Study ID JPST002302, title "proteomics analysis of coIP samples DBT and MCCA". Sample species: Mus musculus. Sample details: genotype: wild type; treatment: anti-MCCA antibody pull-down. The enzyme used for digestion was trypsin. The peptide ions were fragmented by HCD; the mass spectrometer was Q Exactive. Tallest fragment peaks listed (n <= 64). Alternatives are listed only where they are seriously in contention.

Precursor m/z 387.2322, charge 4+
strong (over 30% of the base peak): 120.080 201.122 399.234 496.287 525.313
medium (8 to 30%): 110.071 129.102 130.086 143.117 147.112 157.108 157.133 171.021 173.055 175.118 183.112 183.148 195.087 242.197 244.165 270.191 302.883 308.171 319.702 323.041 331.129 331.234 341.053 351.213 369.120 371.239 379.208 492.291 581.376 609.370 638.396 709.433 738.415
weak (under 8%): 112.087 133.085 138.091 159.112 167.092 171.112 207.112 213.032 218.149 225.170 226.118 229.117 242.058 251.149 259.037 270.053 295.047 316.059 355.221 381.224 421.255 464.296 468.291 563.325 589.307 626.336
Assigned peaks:
y1 +K	147.112
y2 +A	218.149
y3 +L	331.234
y4 +H	468.291
y5 +G	525.313
y6 +L	638.396
y6²⁺	319.702
y7 +A	709.433
y7²⁺	355.221
b2 +RI	270.191
b3 +E	399.234
b4 +P	496.287
b5 +L	609.370
b6 +E	738.415
y1-H2O	129.102
y1-NH3	130.086
y2-NH3	201.122
b3-H2O	381.224
a2	242.197
a3	371.239
a5	581.376
VA-CO internal	143.117
GH-CO internal	167.092
VA internal	171.112
GH internal	195.087
EV internal	229.117
HL internal	251.149
LGH internal	308.171
ALGH internal	379.208
LGHL internal	421.255
immonium H	110.071
immonium R-NH3	112.087
Proposed peptide: RIEPLEVALGHLAK
Probability correct: 99%
Modifications: none
Formula: C70H120N20O19
Theoretical neutral mass: 1544.9039 Da
Error: -2.7 ppm
Bond coverage: 12 of 13
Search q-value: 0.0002
Species: Mus musculus